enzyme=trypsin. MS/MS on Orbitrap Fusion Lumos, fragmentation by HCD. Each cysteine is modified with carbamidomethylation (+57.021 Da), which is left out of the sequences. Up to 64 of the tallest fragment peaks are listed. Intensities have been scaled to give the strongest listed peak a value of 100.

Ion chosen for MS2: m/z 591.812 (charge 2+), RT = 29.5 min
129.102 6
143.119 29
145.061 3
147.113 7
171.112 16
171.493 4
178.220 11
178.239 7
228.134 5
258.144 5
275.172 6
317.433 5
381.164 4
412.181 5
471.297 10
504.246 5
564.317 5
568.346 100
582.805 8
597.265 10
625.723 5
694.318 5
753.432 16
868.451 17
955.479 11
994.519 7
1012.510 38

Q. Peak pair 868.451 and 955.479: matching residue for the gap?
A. Gap 87.028: serine (S), residue mass 87.032.

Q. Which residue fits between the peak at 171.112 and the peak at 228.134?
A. Gap: 57.022 | Match: glycine (G) | Residue mass: 57.021

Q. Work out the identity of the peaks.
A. {"147.113": "y1", "275.172": "y2", "471.297": "y4", "568.346": "y5", "753.432": "y7", "868.451": "y8", "955.479": "y9", "1012.510": "y10", "171.112": "b2", "228.134": "b3", "129.102": "y1-H2O", "258.144": "y2-NH3", "412.181": "b5-H2O", "597.265": "b7-H2O", "694.318": "b8-H2O", "143.119": "a2", "582.805": "parent-H2O++", "145.061": "internal GS"}

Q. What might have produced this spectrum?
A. GLGSDGQPPVQK
Match confidence: secure